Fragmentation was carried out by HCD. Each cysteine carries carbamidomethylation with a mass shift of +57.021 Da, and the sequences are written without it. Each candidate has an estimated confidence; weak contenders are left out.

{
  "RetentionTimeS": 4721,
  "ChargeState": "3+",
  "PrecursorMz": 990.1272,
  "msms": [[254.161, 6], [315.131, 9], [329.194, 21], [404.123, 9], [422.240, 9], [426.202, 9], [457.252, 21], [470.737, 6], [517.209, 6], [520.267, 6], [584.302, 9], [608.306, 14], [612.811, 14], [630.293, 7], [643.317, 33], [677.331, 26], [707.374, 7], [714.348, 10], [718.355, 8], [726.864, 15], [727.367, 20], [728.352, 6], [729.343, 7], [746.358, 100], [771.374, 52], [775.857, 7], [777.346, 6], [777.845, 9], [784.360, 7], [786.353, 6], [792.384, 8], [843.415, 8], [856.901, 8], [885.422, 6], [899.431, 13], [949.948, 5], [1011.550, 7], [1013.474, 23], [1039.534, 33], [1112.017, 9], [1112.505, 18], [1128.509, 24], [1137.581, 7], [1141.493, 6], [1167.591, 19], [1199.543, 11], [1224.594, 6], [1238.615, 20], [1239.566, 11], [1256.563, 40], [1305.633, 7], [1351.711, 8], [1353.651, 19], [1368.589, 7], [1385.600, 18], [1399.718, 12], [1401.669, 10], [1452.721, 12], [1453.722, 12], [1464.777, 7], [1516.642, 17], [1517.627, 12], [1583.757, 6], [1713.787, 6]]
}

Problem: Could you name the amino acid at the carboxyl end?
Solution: Proline, written P.

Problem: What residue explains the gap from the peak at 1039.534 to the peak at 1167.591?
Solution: Measured gap 128.057 versus residue mass 128.059: a match to glutamine (Q).

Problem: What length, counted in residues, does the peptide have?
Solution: Number of residues: 28.

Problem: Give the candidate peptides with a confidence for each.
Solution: RPQYSNPPVQGEVMEGADNQGAGEQGRP
Assignment confidence: 99%

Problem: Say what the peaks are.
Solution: y(3) 329.194, y(4) 457.252, y(6) 643.317, y(7) 714.348, y(8) 771.374, y(9) 899.431, y(10) 1013.474, y(11) 1128.509, y(12) 1199.543, y(13) 1256.563, y(14) 1385.600, y(15) 1516.642, y(22)^2 1112.017, b(2) 254.161, b(6) 746.358, b(7) 843.415, b(8)^2 470.737, b(9) 1039.534, b(9)^2 520.267, b(10) 1167.591, b(10)^2 584.302, b(11)^2 612.811, b(12) 1353.651, b(12)^2 677.331, b(13) 1452.721, b(13)^2 726.864, b(14) 1583.757, b(14)^2 792.384, b(15)^2 856.901, b(16)^2 885.422, y(14)-NH3 1368.589, b(6)-H2O 728.352, b(13)-NH3^2 718.355, internal QGE 315.131, internal PPVQ 422.240, internal PPVQGE 608.306, b(13)^2 isotope 727.367, b(13) isotope 1453.722

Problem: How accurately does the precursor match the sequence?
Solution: Calculation gives m/z 990.1249, hence an error of +2.3 ppm.

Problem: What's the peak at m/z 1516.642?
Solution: m/z 1516.642 is labelled y(15), which refers to the last 15 residues (MEGADNQGAGEQGRP), charge 1+.

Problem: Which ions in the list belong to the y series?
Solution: y3, y4, y6, y7, y8, y9, y10, y11, y12, y13, y14, y15 and y22.